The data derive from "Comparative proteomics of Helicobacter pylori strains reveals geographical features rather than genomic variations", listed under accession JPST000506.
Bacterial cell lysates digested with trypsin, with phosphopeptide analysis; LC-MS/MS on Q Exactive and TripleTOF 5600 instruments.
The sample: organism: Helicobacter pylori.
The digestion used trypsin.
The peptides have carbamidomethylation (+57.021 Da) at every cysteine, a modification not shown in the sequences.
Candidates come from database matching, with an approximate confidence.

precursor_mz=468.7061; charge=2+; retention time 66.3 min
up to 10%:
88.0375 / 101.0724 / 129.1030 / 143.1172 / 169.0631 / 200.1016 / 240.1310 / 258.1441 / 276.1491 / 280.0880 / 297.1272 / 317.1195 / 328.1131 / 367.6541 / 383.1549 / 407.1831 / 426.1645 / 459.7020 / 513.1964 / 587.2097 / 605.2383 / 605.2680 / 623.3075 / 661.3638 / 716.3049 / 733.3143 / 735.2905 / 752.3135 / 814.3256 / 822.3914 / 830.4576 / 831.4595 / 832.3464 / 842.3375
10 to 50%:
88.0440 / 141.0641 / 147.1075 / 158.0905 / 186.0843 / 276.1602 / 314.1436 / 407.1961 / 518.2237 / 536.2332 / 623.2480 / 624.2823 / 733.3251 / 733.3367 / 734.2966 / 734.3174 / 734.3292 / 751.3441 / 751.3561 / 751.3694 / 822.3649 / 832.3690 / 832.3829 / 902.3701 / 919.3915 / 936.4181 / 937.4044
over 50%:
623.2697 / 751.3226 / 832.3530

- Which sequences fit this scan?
  * NAQSEMEK: 0.99

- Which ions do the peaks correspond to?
  y2 = 276.1602, y3 = 407.1961, y4 = 536.2332, y5 = 623.2697, y6 = 751.3226, y7 = 822.3649, b2 = 186.0843, b3 = 314.1436, y1-18 = 129.1030, y2-18 = 258.1441, y4-18 = 518.2237, y5-18 = 605.2680, y6-18 = 733.3143, y6-17 = 734.2966, y6-17^2 = 367.6541, b2-17 = 169.0631, b5-17 = 513.1964, a2 = 158.0905, prec-18^2 = 459.7020, int. AQ = 200.1016

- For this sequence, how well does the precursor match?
  Calculated m/z 468.7082 implies an error of -4.5 ppm.

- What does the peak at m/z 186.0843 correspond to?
  That's b2 at m/z 186.0843, in other words the first 2 residues (NA), charge 1+.

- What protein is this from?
  4Fe-4S binding protein (porD, G5EAS0, Helicobacter pylori), residues 19 to 26 (shared; other genes: 5).

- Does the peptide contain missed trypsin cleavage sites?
  No missed sites.